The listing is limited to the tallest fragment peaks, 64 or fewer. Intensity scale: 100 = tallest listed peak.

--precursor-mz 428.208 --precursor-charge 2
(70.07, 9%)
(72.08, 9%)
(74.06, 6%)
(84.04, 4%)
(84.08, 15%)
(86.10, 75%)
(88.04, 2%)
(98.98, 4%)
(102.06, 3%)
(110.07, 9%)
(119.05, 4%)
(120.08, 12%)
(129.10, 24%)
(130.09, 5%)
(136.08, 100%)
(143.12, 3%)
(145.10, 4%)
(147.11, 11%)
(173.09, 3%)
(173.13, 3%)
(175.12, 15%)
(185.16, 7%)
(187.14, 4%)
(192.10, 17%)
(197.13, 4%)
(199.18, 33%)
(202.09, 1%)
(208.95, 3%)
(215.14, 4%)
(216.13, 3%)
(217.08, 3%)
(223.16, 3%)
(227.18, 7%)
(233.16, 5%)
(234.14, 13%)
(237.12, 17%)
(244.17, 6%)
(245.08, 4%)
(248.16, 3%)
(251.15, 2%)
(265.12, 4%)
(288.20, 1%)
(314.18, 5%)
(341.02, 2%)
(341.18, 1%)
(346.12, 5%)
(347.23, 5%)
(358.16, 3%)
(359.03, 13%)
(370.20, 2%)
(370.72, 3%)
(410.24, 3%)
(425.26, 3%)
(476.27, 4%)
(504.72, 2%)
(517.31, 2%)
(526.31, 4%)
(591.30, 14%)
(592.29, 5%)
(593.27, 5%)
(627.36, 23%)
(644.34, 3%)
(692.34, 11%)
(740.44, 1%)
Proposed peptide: YTDELSK [99%]
PTMs: none | Molecular formula: C37H58N8O15 | Intensity explained: 57% | Cleavages seen: 6 of 6 | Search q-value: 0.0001 | Stretches of unproven order: none
What each peak is: 74.06 immonium T; 84.04 immonium E-H2O; 84.08 immonium K-NH3; 86.10 immonium L/I; 88.04 immonium D; 102.06 immonium E; 129.10 y1-H2O; 130.09 y1-NH3; 136.08 immonium Y; 147.11 y1; 216.13 y2-H2O; 217.08 internal-TD; 234.14 y2; 237.12 a2; 245.08 internal-DE; 265.12 b2; 346.12 internal-TDE; 347.23 y3; 358.16 internal-DEL; 476.27 y4; 591.30 y5; 692.34 y6

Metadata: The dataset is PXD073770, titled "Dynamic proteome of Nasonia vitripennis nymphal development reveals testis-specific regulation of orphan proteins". The sample derives from Nasonia vitripennis. The protein sample was treated with trypsin for digestion. MS instrument: Q Exactive HF.